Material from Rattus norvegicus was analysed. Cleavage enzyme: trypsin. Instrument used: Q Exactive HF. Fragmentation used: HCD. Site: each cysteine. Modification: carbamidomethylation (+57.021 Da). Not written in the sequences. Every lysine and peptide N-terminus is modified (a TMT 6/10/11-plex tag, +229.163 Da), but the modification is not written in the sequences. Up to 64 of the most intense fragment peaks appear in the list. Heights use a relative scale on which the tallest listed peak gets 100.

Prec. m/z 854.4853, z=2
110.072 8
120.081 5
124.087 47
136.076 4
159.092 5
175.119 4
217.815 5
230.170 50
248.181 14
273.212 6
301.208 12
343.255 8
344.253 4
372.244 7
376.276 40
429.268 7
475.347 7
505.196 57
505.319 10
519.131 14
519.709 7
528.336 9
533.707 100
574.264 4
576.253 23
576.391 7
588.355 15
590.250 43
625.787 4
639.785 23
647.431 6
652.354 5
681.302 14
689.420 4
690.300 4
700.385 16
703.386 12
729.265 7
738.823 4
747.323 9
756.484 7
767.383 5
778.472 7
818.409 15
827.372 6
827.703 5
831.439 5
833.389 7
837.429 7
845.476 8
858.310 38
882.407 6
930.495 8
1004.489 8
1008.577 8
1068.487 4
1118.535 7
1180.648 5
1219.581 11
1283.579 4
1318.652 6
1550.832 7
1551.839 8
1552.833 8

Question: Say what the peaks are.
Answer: 230.170 -> cleaved tag | 273.212 -> a1+ | 301.208 -> b1+ | 344.253 -> a2+ | 372.244 -> b2+ | 376.276 -> y1+ | 429.268 -> b3+ | 475.347 -> y2+ | 528.336 -> b4+ | 576.391 -> y3+ | 647.431 -> y4+ | 700.385 -> b6+ | 778.472 -> y5+ | 845.476 -> prec-H2O++ | 930.495 -> b8+ | 1008.577 -> y7+

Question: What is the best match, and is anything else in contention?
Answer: AAGVGDMVMATVK
Match confidence: 99%
Not ruled out: none found

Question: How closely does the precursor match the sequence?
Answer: With a calculated m/z of 854.4805, the error comes to +5.6 ppm.

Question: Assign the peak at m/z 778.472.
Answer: The identity of the m/z 778.472 peak is y5+: the last 5 residues (MATVK), charge 1+.

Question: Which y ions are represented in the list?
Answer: y1, y2, y3, y4, y5 and y7.